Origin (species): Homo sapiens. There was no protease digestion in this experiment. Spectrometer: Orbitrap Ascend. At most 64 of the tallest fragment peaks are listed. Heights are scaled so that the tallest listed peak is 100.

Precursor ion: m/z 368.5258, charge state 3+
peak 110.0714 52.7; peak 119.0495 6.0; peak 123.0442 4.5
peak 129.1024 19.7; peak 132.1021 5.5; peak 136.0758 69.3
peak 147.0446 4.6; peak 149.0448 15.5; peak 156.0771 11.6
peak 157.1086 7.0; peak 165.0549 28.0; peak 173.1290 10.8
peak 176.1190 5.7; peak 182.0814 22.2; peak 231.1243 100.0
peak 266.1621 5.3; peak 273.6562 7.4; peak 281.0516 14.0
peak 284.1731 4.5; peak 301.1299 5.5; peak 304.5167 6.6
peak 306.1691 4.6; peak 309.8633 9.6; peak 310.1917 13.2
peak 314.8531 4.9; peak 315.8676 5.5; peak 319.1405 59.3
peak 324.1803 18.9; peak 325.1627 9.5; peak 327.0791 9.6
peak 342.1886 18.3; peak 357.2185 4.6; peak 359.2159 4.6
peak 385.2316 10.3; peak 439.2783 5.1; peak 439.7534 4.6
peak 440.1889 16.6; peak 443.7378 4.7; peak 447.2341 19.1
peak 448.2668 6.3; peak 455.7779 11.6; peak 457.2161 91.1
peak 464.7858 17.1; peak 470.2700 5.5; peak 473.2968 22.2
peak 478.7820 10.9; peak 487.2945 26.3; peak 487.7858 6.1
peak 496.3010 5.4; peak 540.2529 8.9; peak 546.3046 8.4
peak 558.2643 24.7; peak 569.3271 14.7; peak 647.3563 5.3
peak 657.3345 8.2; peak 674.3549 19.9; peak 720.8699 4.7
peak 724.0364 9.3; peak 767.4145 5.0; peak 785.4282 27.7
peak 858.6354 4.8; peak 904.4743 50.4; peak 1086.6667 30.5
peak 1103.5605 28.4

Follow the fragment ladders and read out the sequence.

The precursor is at m/z 368.5258, its charge is 3+, and its neutral mass is 1102.556 Da.

y series, reading in from the C-terminus, initial value water plus a proton (19.018):
y1 182.0814: +163.0636 = Y
y2 319.1405: +137.0591 = H
y3 447.2341: +128.0936 = K
y4 546.3046: +99.0705 = V
y5 647.3563: +101.0517 = T
The gap from the last y ion to the whole peptide (MH+) is 456.21, which corresponds to a gap (residues unknown)

From a start of one proton (1.007), the b ions read from the N-terminal end:
b? 342.1886: +341.1813 = a gap (residues unknown)
b? 457.2161: +115.0275 = D
b? 558.2643: +101.0482 = T
b? 657.3345: +99.0702 = V
b? 785.4282: +128.0937 = K
Spacing between the final b ion and MH+ minus water: 300.12 = a gap that may be H + Y, or N + W (this step gives no order)

Combined: [341.1813]DTVKHY. These steps give only the mass of each gap.

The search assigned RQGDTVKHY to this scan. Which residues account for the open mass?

The gap of 341.1813 is RQG, calculated 341.181.
Its calculated mass is 1102.552 Da, and the precursor gives 1102.556.

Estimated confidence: 99%
Marked peaks: imm. H (110.0714), imm. Y (136.0758), y(1)+ (182.0814), int KH (266.1621), y(4)++ (273.6562), y(2)-H2O+ (301.1299), y(2)+ (319.1405), y(5)++ (324.1803), b(3)-NH3+ (325.1627), b(3)+ (342.1886), b(4)-NH3+ (440.1889), y(3)+ (447.2341), b(4)+ (457.2161), b(5)-H2O+ (540.2529), y(4)+ (546.3046), b(5)+ (558.2643), y(5)+ (647.3563), b(6)+ (657.3345), b(7)-H2O+ (767.4145), b(7)+ (785.4282), b(8)-H2O+ (904.4743), prec+ (1103.5605)